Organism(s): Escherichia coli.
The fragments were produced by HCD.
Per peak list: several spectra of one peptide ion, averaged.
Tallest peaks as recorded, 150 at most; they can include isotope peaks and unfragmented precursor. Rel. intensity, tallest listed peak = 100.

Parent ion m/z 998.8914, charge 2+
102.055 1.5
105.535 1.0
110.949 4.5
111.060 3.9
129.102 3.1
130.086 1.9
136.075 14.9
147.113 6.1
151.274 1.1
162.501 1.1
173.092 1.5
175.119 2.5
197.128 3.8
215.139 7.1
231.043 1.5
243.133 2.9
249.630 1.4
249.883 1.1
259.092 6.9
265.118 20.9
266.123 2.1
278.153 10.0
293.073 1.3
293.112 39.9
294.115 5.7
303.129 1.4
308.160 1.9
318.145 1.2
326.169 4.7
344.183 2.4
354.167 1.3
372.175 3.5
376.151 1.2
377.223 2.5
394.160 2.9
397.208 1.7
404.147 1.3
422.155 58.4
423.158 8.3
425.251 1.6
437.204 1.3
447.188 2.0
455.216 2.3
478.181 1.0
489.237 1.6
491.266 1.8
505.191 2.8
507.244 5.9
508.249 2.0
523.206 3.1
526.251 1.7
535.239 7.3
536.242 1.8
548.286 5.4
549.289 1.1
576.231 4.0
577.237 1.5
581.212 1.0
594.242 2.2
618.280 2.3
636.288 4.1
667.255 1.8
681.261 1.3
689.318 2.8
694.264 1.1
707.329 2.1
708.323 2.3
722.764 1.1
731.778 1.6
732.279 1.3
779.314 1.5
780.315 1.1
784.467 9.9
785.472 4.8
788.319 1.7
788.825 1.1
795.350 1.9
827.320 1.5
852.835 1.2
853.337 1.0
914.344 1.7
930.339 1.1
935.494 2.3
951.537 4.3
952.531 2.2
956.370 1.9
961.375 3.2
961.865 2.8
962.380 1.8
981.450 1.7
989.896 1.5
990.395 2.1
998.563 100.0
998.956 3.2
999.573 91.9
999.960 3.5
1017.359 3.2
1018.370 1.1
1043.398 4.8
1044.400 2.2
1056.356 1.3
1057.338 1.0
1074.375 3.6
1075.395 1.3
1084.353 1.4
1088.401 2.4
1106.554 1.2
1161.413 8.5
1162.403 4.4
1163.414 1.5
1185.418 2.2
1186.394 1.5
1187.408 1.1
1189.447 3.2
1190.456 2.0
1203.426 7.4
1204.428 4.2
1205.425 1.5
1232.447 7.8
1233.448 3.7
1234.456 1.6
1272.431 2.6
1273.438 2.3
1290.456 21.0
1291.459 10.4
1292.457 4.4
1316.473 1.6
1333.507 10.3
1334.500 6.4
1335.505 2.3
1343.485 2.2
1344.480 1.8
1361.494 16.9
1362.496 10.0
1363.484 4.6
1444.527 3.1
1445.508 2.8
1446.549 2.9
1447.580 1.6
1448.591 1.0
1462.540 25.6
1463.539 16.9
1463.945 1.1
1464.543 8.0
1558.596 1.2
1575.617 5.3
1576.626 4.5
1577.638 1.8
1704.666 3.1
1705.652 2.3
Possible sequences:
1. YEEITASC[Glutathione]SC[Carbamidomethyl]GNVMK (confident)
Molecular formula: C78H125N21O32S4
Calculated monoisotopic mass: 1995.7682 Da
Share of listed intensity explained: 54%
From protein: Large ribosomal subunit protein bL31 (rpmE, P0A7M9)
Marked peaks: Imm-E at 102.055; y1-H2O at 129.102; y1-NH3 at 130.086; Imm-Y at 136.075; y1 at 147.113; internal TA at 173.092; internal IT-H2O at 197.128; internal IT at 215.139; internal EI at 243.133; internal EE at 259.092; a2 at 265.118; a2+i at 266.123; y2 at 278.153; b2 at 293.112; b2+i at 294.115; internal EIT-H2O at 326.169; internal EIT at 344.183; internal EEI-H2O at 354.167; internal EEI at 372.175; y3 at 377.223; a3 at 394.160; b3-H2O at 404.147; b3 at 422.155; b3+i at 423.158; y4 at 491.266; a4 at 507.244; a4+i at 508.249; b4 at 535.239; b4+i at 536.242; y5 at 548.286; y5+i at 549.289; b5-H2O at 618.280; b5 at 636.288; b6-H2O at 689.318; b6 at 707.329; y6 at 708.323; y11-H2O(2+) at 722.764; y11(2+) at 731.778; y11(2+)+i at 732.279; y12-H2O(2+) at 779.314; y12(2+) at 788.319; y12(2+)+i at 788.825; y7 at 795.350; y13(2+) at 852.835; y13(2+)+i at 853.337; prec-H2O(2+) at 989.896; prec-H2O(2+)+i at 990.395; y8-H2O at 1185.418; y8-NH3 at 1186.394; y8-NH3+i at 1187.408; y8 at 1203.426; y8+i at 1204.428; y8+2i at 1205.425; y9-H2O at 1272.431; y9-H2O+i at 1273.438; y9 at 1290.456; y9+i at 1291.459; y9+2i at 1292.457; y10-H2O at 1343.485; y10-H2O+i at 1344.480; y10 at 1361.494; y10+i at 1362.496; y10+2i at 1363.484; y11-H2O at 1444.527; y11-NH3 at 1445.508; y11 at 1462.540; y11+i at 1463.539; y11+2i at 1464.543; y12-NH3 at 1558.596; y12 at 1575.617; y12+i at 1576.626; y12+2i at 1577.638; y13 at 1704.666; y13+i at 1705.652